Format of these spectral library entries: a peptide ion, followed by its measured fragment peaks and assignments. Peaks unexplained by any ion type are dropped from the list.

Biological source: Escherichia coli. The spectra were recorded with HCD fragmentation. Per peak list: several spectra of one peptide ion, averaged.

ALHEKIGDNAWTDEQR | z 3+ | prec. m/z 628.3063
    pk 101.072 60 [immonium Q]
    pk 102.055 62 [immonium E]
    pk 110.072 415 [immonium H]
    pk 157.134 179 [a2+]
    pk 158.093 68 [y1-NH3+]
    pk 159.092 438 [immonium W]
    pk 175.119 218 [y1+]
    pk 226.118 78 [b4++]
    pk 303.179 158 [y2+]
    pk 322.188 168 [b3+]
    pk 424.222 130 [b8-NH3++]
    pk 432.220 188 [y3+]
    pk 451.233 82 [b4+]
    pk 481.238 95 [b9-NH3++]
    pk 516.758 130 [b10-NH3++]
    pk 525.272 173 [b10++]
    pk 547.250 273 [y4+]
    pk 562.297 64 [b5-NH3+]
    pk 566.933 184 [y14+++]
    pk 622.303 62 [precursor-H2O+++]
    pk 622.637 171 [precursor-NH3+++]
    pk 648.295 999 [y5+]
    pk 717.339 73 [b13-H2O++]
    pk 781.365 113 [y13++]
    pk 834.375 495 [y6+]
    pk 849.895 128 [y14++]
    pk 850.392 166 [y14++ isotope]
    pk 905.414 113 [y7+]
    pk 906.429 112 [y15++]
    pk 1019.459 89 [y8+]
    pk 1049.533 151 [b10+]
ID confidence: 99%

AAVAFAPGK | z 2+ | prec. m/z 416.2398
    pk 115.087 249 [a2+]
    pk 120.081 223 [immonium F]
    pk 127.087 17 [internal-PG-CO]
    pk 129.102 165 [y1-H2O+]
    pk 130.087 71 [y1-NH3+]
    pk 141.102 36 [internal-AP-CO]
    pk 143.082 222 [b2+]
    pk 147.113 167 [y1+]
    pk 155.082 40 [internal-PG]
    pk 169.097 40 [internal-AP]
    pk 186.124 43 [y2-H2O+]
    pk 187.108 73 [y2-NH3+]
    pk 204.135 204 [y2+]
    pk 214.155 44 [a3+]
    pk 224.140 22 [b3-H2O+]
    pk 226.119 23 [internal-APG]
    pk 242.150 140 [b3+]
    pk 283.177 59 [y3-H2O+]
    pk 290.150 43 [internal-AFA]
    pk 301.187 999 [y3+]
    pk 313.188 15 [b4+]
    pk 318.181 62 [internal-VAF]
    pk 354.215 24 [y4-H2O+]
    pk 372.225 185 [y4+]
    pk 519.293 96 [y5+]
    pk 590.331 172 [y6+]
    pk 689.398 37 [y7+]
ID confidence: 99%